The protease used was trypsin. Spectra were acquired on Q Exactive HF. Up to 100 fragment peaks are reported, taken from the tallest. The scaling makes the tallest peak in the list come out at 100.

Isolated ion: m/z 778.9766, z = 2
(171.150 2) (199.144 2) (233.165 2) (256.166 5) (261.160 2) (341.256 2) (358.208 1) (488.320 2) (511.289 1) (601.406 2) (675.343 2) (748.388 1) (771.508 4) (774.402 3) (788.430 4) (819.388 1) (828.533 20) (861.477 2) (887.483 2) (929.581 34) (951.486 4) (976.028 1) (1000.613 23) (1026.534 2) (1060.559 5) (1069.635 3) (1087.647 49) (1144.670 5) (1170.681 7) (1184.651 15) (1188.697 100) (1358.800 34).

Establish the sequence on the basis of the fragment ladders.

Neutral precursor mass: 1555.939 Da, from m/z 778.9766 at charge 2+.

y series read C-terminus first; origin at water plus a proton (19.018):
y 488.320: +469.302 = a gap, not read here
y 601.406: +113.086 = L/I
y 771.508: +170.102 = maybe A + V, or G + L/I; order not shown
y 828.533: +57.025 = G
y 929.581: +101.048 = T
y 1000.613: +71.032 = A
y 1087.647: +87.034 = S
y 1188.697: +101.050 = T
y 1358.800: +170.103 = maybe A + V, or G + L/I; order not shown
The last y ion falls 198.15 short of MH+, which corresponds to a mass that would fit V + V

b series, read from the N-terminus, beginning at a proton (1.007):
b2 199.144: +198.137 = a mass that would fit V + V
b3 256.166: +57.022 = G
b 1069.635: +813.469 = a gap, not read here
(MH+ - H2O) less the final b ion: 469.30 = a gap, not read here

From b 256.166, y 1188.697 and the neutral mass: 113.09 = L/I

These steps get as far as (198.137 Da)GLTSATG(170.102 Da)L(469.302 Da), leaving the gaps open. L = Leu or Ile.

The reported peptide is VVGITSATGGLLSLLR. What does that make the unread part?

VV accounts for the 198.137 gap (calc. 198.137).
GL accounts for the 170.102 gap (calc. 170.106).
SLLR accounts for the 469.302 gap (calc. 469.301).
Calculated mass 1555.930 Da; observed 1555.939 Da.

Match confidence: very high
Assignments: {"y4": 488.320, "y5": 601.406, "y7": 771.508, "y8": 828.533, "y9": 929.581, "y10": 1000.613, "y11": 1087.647, "y12": 1188.697, "y14": 1358.800, "b2": 199.144, "b3": 256.166, "b12": 1069.635, "y12-H2O": 1170.681, "a2": 171.150}